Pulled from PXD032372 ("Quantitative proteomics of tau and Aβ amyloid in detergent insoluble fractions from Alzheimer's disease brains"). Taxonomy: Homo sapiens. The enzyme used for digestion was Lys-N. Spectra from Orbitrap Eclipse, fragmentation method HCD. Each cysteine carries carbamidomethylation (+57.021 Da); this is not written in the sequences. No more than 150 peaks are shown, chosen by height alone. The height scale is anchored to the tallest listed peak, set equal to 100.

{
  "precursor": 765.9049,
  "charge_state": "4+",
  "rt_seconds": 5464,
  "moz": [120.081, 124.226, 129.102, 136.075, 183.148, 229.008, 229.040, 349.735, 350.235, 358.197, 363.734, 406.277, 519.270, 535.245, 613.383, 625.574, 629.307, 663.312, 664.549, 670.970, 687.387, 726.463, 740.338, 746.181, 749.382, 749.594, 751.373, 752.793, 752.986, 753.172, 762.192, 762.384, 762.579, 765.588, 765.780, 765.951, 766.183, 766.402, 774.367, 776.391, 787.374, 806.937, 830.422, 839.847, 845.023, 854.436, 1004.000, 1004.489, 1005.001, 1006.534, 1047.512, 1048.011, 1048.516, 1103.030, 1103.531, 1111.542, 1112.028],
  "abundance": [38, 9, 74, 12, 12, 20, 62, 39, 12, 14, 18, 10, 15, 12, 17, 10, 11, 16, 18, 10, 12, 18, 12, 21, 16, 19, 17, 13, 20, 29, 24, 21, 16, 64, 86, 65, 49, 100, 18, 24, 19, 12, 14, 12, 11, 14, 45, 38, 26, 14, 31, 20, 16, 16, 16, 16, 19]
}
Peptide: KRVTQILQSPAFREDLECLIQEQMK, probable
PTMs: only the fixed ones
Calculated mass: 3059.5896 Da
Protein: Gamma-adducin (ADD3, Q9UEY8)
Residues: 56-80
Measured neutral mass: 3059.590 Da
Order not fixed by the main ion series: K1-Q5, P10-E17, C18-L19, E22-K25
Explained peaks: 535.245 -> y4 | 663.312 -> y5 | 776.391 -> y6 | 1004.000 -> y16++ | 1047.512 -> y17++ | 1111.542 -> y18++ | 613.383 -> b5 | 726.463 -> b6 | 363.734 -> b6++ | 1006.534 -> b17++ | 129.102 -> y1-H2O | 1103.030 -> y18-NH3++ | 120.081 -> Imm-F | 1048.011 -> y17++ iso1 | 1048.516 -> y17++ iso2 | 1103.531 -> y18-NH3++ iso1